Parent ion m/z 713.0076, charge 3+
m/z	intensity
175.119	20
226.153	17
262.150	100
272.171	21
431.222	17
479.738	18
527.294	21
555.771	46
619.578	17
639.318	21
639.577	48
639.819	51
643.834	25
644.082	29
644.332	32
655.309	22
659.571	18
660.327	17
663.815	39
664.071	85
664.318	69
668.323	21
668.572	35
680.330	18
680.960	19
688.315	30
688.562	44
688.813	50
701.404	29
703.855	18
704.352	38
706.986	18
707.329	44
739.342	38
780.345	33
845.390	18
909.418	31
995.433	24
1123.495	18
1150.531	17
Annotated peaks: no ion series assigned
First choice: not identified

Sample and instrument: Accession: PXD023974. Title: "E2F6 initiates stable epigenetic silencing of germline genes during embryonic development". Material from Mus musculus was analysed. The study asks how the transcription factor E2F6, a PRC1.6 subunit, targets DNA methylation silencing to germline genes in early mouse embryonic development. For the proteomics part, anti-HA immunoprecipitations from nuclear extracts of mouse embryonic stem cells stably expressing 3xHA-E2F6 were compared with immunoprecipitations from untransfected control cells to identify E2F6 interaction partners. The sample: strain: E14TG2a embryonic stem cells; material: nuclear extract; genotype: 3xHA-E2F6 expressing; treatment: anti-HA immunoprecipitation. The experiment used Q Exactive Plus as its mass spectrometer.